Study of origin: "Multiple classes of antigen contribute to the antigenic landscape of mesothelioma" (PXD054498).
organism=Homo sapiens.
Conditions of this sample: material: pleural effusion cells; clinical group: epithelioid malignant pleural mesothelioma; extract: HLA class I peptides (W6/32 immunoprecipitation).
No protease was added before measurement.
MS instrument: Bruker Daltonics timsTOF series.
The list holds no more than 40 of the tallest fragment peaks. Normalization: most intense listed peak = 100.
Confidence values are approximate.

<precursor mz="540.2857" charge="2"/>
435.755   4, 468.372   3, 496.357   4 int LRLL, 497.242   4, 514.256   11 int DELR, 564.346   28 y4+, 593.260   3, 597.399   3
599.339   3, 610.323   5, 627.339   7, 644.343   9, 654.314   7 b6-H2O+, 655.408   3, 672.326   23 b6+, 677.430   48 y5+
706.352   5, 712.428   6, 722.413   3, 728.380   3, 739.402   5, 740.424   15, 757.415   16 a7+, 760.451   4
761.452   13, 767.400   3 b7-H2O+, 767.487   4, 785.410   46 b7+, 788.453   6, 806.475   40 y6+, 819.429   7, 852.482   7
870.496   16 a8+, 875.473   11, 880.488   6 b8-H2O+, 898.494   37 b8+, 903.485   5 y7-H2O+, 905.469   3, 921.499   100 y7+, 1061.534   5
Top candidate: GTDELRLLY
Confidence: very strong
Alternative assignments: none close
Mods: none; Molecular formula: C48H78N12O16; Mass error: -8.4 ppm; Bond coverage: 7 of 8; From protein: Ribosomal biogenesis protein LAS1L (LAS1L, Q9Y4W2); Position in protein: 107-115